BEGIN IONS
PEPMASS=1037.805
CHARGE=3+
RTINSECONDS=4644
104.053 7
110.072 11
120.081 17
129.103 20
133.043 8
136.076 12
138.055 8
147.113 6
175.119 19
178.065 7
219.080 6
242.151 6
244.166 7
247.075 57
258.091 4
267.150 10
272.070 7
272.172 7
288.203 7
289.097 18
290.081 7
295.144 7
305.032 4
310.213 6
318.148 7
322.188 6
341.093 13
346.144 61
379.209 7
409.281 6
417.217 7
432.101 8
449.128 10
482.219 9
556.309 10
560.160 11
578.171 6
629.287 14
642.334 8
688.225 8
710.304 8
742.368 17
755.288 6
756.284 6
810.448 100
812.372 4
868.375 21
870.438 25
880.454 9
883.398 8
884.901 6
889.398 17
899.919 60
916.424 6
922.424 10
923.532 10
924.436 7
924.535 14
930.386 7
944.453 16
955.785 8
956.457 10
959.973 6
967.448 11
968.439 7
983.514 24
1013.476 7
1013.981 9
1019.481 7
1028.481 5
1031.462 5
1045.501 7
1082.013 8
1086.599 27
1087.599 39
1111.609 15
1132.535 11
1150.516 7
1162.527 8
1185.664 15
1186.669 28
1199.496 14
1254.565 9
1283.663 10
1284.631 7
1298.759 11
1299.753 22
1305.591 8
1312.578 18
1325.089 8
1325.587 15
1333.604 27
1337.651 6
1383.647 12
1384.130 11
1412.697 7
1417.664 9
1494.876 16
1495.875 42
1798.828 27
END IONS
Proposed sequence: MDVVGTGQC(+57.02)HNIPC(+57.02)EEGDKLQLFC(+57.02)FR isolated at M+1
Reliability: 90%
Modifications: carbamidomethylation on C9, carbamidomethylation on C14 and carbamidomethylation on C24 | Calculated mass: 3109.3878 Da | Bond coverage: 18 of 25 | Source protein: Gamma-interferon-inducible protein 16 (IFI16, Q16666) | Position in protein: 343-368 | Taxon: Homo sapiens | Order not shown by the fragments: M1-D2, G5-T6, G7-C9, P13-E15, G17-D18
Fragment ions: 104.053 -> M immonium; 110.072 -> H immonium; 120.081 -> F immonium; 133.043 -> C(cam) immonium; 175.119 -> y1; 219.080 -> a2; 247.075 -> b2; 318.148 -> a3; 322.188 -> y2; 346.144 -> b3; 482.219 -> y3; 556.309 -> y8(2+); 629.287 -> y4; 642.334 -> y10(2+); 688.225 -> internal-PC(+57.02)EEGD; 742.368 -> y5; 870.438 -> y6; 899.919 -> y14(2+); 922.424 -> y23(3+); 930.386 -> b9-18; 956.457 -> y15(2+); 983.514 -> y7; 1013.476 -> y16(2+); 1013.981 -> y16(2+) 13C; 1031.462 -> precursor-18(3+); 1082.013 -> y17(2+); 1111.609 -> y8; 1199.496 -> b11; 1254.565 -> y20(2+); 1283.663 -> y10; 1312.578 -> b12; 1325.089 -> y22-17(2+); 1325.587 -> y22-17(2+) 13C; 1333.604 -> y22(2+); 1412.697 -> y11; 1798.828 -> y14
Apparently also in the isolation window: EC(+57.02)C(+57.02)QPVLVYIPPQAELR (2+), giving 288.203 -> y2; 290.081 -> b2; 578.171 -> b4; 810.448 -> y7; 923.532 -> y8; 1086.599 -> y9; 1185.664 -> y10; 1494.876 -> y13

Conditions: Taxonomy: Homo sapiens. Conditions of this sample: material: bladder tissue; method: LC-MS/MS, Q Exactive HF. Protein cleavage by trypsin. MS2 fragmentation method: HCD.